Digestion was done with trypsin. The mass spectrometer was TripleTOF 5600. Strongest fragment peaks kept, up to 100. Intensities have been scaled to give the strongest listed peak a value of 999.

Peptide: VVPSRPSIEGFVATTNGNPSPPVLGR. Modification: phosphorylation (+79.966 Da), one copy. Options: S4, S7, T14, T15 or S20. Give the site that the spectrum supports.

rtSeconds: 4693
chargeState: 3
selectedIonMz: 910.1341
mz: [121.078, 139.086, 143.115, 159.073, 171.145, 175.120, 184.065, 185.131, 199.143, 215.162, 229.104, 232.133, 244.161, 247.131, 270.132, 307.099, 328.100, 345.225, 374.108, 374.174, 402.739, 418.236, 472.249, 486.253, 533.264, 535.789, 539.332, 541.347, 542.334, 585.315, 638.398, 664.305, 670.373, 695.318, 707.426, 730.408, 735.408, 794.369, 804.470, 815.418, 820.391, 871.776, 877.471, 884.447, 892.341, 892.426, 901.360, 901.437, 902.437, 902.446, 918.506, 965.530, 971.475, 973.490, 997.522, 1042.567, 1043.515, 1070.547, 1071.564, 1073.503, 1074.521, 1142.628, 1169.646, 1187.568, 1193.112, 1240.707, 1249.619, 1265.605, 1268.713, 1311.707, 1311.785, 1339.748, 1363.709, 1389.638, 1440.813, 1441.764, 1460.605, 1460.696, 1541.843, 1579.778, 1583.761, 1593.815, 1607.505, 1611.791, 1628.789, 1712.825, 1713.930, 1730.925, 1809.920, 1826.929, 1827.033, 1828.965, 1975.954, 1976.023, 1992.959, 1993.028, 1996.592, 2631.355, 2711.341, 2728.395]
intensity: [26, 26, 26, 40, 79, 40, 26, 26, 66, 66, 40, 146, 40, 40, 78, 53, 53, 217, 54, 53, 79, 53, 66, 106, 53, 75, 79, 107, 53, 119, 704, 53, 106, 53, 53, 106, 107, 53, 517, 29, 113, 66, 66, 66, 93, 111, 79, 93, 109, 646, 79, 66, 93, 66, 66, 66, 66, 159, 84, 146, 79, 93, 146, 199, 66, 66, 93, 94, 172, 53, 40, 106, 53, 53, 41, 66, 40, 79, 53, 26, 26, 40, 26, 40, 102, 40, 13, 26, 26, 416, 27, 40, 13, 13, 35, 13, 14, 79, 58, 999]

The assignment to S20 agrees with y8 at 902.446, y11 at 1187.568 and b18 at 1826.929, while the assignment to T15 does not. Fits S20, not T14: y8 at 902.446, y11 at 1187.568 and b18 at 1826.929. On the basis of y8 at 902.446, y11 at 1187.568 and b18 at 1826.929, the site that fits is S20, not S7. The location is S20: VVPSRPSIEGFVATTNGNPS(+79.97)PPVLGR.

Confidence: near certain
Annotation: y1 (175.120), y3 (345.225), y5 (541.347), y6 (638.398), y8 (902.446), y10 (1073.503), y11 (1187.568), y13 (1389.638), y13^2+ (695.318), y14 (1460.696), y24^2+ (1265.605), b2 (199.143), b5 (539.332), b9 (965.530), b11 (1169.646), b11^2+ (585.315), b12 (1268.713), b13 (1339.748), b13^2+ (670.373), b14 (1440.813), b15 (1541.843), b18 (1826.929), y7-98 (707.426), y8-98 (804.470), y8-18 (884.447), y8-98^2+ (402.739), y9-98 (918.506), b18-17 (1809.920), b20-98 (1993.028), a12 (1240.707), parent-98^3+ (877.471), parent (2728.395)